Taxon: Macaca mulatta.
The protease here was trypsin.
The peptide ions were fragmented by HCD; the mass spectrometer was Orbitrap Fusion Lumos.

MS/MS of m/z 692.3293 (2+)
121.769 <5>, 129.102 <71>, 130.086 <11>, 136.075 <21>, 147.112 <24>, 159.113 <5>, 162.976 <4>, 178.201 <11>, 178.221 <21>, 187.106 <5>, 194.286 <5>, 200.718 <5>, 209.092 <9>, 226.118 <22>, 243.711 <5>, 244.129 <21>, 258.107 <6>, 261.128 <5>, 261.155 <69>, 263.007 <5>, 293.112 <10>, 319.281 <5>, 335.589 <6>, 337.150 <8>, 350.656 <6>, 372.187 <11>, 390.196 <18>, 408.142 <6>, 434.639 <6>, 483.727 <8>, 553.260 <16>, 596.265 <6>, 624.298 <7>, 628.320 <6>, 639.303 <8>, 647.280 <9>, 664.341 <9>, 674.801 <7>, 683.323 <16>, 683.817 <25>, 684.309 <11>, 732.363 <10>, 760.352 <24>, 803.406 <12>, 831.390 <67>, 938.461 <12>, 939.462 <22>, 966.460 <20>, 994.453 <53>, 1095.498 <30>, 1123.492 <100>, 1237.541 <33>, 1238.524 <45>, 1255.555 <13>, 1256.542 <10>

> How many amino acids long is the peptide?
Residue count: 13.

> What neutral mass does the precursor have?
The neutral mass is 1382.644 Da, from (m/z − 1.00728) × 2.

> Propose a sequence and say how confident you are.
  SGGSDRSIAYENK [99%]

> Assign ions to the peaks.
129.10 y1-H2O, 130.09 y1-NH3, 136.08 imm Y, 147.11 y1, 244.13 y2-NH3, 261.16 y2, 293.11 int(YE), 372.19 y3-H2O, 390.20 y3, 553.26 y4, 624.30 y5, 647.28 b7, 683.32 p-H2O(2+), 683.82 p-NH3(2+), 732.36 a8, 760.35 b8, 831.39 b9, 966.46 a10, 994.45 b10, 1095.50 a11, 1123.49 b11, 1237.54 b12

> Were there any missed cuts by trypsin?
1 (after R6).